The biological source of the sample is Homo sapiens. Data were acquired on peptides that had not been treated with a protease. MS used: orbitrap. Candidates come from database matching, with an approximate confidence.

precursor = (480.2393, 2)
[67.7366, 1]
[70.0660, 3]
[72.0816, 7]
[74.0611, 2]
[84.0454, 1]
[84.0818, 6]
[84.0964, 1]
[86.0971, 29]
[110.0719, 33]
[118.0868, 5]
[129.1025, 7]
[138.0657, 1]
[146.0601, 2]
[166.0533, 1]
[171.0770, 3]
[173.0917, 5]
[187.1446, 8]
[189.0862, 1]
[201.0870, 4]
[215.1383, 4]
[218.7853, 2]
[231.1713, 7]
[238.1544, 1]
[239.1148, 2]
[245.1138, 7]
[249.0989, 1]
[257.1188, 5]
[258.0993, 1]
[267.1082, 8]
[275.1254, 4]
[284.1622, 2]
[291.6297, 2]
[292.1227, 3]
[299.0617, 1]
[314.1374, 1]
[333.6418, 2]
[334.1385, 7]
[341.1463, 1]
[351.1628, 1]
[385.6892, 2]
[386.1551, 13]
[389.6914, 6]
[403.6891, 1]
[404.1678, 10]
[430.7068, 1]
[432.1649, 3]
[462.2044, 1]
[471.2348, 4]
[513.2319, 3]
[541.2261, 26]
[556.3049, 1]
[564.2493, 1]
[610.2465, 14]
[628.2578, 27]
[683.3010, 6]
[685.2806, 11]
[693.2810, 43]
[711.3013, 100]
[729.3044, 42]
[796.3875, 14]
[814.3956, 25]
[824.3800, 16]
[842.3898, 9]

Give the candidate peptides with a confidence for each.
HEHHSTIV
Est. probability: 0.99

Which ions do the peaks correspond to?
118.0868: y1
231.1713: y2
556.3049: y5
267.1082: b2
404.1678: b3
541.2261: b4
628.2578: b5
729.3044: b6
842.3898: b7
249.0989: b2-H2O
386.1551: b3-H2O
610.2465: b5-H2O
711.3013: b6-H2O
824.3800: b7-H2O
239.1148: a2
513.2319: a4
814.3956: a7
471.2348: prec-H2O^2
171.0770: internal ST-H2O
187.1446: internal TI-CO
189.0862: internal ST
215.1383: internal TI
275.1254: internal HH
72.0816: imm. V
74.0611: imm. T
84.0454: imm. E-H2O
86.0971: imm. L/I
110.0719: imm. H

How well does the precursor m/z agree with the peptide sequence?
The error is +2.0 ppm relative to the theoretical m/z of 480.2383.